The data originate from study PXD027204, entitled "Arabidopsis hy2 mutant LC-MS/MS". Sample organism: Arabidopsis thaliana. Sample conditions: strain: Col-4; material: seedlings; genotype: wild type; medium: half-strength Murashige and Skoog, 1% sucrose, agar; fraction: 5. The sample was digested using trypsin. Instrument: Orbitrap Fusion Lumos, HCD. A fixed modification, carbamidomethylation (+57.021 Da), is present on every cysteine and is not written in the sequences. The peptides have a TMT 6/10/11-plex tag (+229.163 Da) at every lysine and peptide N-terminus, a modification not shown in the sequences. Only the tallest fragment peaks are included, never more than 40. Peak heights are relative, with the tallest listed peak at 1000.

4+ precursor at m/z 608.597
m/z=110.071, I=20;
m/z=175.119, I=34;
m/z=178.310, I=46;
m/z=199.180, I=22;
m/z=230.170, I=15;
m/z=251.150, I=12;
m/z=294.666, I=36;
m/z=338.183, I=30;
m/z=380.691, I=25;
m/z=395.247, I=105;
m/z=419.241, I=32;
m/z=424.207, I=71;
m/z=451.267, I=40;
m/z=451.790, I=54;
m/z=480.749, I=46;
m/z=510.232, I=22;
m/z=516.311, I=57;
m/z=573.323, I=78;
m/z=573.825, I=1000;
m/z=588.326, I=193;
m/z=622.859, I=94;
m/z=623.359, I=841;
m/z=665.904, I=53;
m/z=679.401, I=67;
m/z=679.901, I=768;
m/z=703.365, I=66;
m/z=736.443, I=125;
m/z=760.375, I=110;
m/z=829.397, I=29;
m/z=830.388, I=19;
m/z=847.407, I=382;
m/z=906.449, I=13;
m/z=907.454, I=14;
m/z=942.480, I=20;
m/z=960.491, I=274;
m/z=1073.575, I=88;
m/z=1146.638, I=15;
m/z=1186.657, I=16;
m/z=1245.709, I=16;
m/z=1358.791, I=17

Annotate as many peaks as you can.
y1 = 175.119, y2 = 338.183, y3 = 451.267, y4 = 588.326, y4(2+) = 294.666, y6 = 760.375, y6(2+) = 380.691, y7 = 847.407, y7(2+) = 424.207, y8 = 960.491, y8(2+) = 480.749, y9 = 1073.575, y10 = 1186.657, b3(2+) = 395.247, b4(2+) = 451.790, b5(2+) = 516.311, b6 = 1146.638, b6(2+) = 573.825, b7 = 1245.709, b7(2+) = 623.359, b8 = 1358.791, b8(2+) = 679.901, b9(2+) = 736.443, y7-18 = 829.397, y7-17 = 830.388, y8-18 = 942.480, int HL = 251.150, immonium H = 110.071, intact tag = 230.170

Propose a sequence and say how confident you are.
SKDIEDVLILSGDHLYR (0.99)